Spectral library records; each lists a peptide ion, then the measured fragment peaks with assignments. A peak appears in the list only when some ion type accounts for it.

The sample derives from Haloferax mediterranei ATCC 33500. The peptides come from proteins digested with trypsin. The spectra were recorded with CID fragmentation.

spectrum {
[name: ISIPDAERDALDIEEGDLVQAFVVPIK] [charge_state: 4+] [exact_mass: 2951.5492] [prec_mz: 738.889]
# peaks
70.065|32 imm P
72.081|469 imm V
86.097|1000 imm L/I
101.070|181 imm Q
120.083|123 imm F
147.112|113 y1
173.128|84 a2
200.104|22 int. QA
201.121|118 b2
228.131|33 int. VQ
229.116|41 int. LD
260.197|45 y2
296.196|236 b3-H2O
314.209|50 b3
357.248|343 y3
451.275|53 y8++
456.316|105 y4
555.388|41 y5
684.294|34 int. PDAERD
702.454|73 y6
773.480|91 y7
884.534|57 y8-NH3
901.536|102 y8
911.926|59 b17-NH3++
920.429|61 b17++
920.934|92 b17++ 13C
976.980|27 b18++
1126.037|26 b21++
1181.612|29 b11
}
Match probability: 0.90

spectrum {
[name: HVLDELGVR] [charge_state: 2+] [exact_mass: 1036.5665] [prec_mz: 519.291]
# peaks
72.083|248 imm V
86.096|398 imm L/I
110.071|705 imm H
158.091|100 y1-NH3
209.138|540 a2
237.133|1000 b2
332.203|50 b3-H2O
465.240|127 b4
573.335|286 y5
594.294|53 b5
689.358|165 b6-H2O
801.449|773 y7
900.515|549 y8
}
Match probability: 0.95

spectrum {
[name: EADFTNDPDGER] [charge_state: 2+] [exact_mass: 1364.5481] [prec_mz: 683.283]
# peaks
88.038|216 imm D
120.079|682 imm F
173.090|84 a2
175.117|131 y1
183.076|414 b2-H2O
263.100|195 int. DF
270.107|209 int. PDG
298.099|800 b3-H2O
316.114|574 b3
343.169|250 y3-H2O
361.183|255 y3
445.166|149 b4-H2O
452.200|201 y8++
463.187|93 b4
546.219|475 b5-H2O
573.264|1000 y5
583.239|150 y10++
674.284|69 prec-H2O++
688.291|452 y6
776.279|119 b7-NH3
785.299|203 y7-NH3
793.288|111 b7
802.337|652 y7
903.380|606 y8
1044.378|86 b10-H2O
1050.443|125 y9
1165.461|245 y10
}
Match probability: 0.99